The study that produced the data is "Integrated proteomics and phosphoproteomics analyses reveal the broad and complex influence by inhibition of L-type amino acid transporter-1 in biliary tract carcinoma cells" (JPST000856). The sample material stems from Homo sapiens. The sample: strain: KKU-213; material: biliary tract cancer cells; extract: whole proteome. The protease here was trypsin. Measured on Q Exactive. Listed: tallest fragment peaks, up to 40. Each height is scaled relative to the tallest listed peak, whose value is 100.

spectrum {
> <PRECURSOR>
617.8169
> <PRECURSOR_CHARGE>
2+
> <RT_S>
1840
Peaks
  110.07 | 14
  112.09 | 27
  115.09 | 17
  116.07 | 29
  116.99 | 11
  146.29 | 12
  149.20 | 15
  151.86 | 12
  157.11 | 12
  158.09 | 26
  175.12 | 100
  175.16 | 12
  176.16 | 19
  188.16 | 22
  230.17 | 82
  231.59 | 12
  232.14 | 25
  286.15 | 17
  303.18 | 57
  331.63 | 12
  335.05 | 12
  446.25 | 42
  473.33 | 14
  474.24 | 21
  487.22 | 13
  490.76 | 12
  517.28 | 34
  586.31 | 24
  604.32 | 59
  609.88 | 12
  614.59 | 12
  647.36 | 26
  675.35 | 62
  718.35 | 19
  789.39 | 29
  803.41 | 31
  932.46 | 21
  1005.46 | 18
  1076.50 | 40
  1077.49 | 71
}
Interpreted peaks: y1 +R at 175.12, y2 +Q at 303.18, y6 at 718.35, y7 +A at 789.39, b2 +[TMT6plex]-SE at 446.25, b3 +A at 517.28, b4 +S at 604.32, b5 +A at 675.35, b6 +Q at 803.41, b7 +E at 932.46, y1-H2O at 157.11, y1-NH3 at 158.09, y2-NH3 at 286.15, b4-H2O at 586.31, a5 at 647.36, imm R-NH3 at 112.09, tag ion at 230.17
First choice: [TMT6plex]-SEASAQEQR (prob. 99%)
Elemental formula: C46[13C]4H84N15[15N]O20; Organism: Homo sapiens; Neutral mass: 1233.619 Da; Residues whose order the peaks leave open: S1-E2